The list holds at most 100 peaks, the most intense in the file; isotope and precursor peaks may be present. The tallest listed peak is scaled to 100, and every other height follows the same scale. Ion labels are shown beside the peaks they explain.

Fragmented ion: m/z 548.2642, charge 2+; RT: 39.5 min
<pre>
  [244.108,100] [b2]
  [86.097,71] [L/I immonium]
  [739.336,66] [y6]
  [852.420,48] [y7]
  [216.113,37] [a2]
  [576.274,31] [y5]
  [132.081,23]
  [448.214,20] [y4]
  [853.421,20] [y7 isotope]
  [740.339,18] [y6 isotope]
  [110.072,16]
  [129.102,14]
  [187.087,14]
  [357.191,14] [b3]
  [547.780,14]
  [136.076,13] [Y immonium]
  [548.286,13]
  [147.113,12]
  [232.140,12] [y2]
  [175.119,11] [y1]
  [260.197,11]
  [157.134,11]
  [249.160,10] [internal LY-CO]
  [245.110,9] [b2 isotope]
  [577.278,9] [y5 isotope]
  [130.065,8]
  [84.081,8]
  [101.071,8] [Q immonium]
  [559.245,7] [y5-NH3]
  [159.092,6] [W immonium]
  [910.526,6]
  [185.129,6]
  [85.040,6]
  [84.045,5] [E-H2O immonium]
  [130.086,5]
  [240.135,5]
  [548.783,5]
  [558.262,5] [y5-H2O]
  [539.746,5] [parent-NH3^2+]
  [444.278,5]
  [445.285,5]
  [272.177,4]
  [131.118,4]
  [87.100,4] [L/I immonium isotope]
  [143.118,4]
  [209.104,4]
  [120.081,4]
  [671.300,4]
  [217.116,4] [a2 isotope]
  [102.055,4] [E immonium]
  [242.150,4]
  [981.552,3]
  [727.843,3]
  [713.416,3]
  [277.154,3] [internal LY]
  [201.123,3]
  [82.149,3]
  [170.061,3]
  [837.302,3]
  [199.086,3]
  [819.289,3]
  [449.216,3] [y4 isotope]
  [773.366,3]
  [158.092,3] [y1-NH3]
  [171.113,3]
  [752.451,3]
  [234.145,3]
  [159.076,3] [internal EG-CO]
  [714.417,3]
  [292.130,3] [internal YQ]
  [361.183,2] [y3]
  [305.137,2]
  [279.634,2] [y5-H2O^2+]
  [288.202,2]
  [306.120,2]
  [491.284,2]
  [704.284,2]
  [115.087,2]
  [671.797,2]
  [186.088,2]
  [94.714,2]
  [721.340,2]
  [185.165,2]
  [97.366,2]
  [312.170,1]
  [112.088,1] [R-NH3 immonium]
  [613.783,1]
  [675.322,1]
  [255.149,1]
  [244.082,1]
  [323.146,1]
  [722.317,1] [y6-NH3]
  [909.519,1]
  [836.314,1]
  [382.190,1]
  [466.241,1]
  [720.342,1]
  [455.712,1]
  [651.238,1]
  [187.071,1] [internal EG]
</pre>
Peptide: GWLYQSEGR
ID confidence: 99%
Alternatives: nothing close
Theoretical neutral mass: 1094.5145 Da
Explained intensity: 65%

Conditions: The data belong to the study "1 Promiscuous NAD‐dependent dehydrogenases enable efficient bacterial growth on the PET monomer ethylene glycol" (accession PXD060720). Sample organism: Paracoccus denitrificans SD1. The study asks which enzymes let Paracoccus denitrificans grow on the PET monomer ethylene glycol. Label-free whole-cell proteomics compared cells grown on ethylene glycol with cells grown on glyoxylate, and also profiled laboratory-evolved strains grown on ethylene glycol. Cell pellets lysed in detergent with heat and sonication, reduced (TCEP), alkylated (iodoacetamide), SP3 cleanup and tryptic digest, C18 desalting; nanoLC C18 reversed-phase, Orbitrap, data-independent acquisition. Experimental condition: material: cells. Proteolytic enzyme: trypsin. The instrument in this experiment was Orbitrap Exploris 480; ions were fragmented by HCD.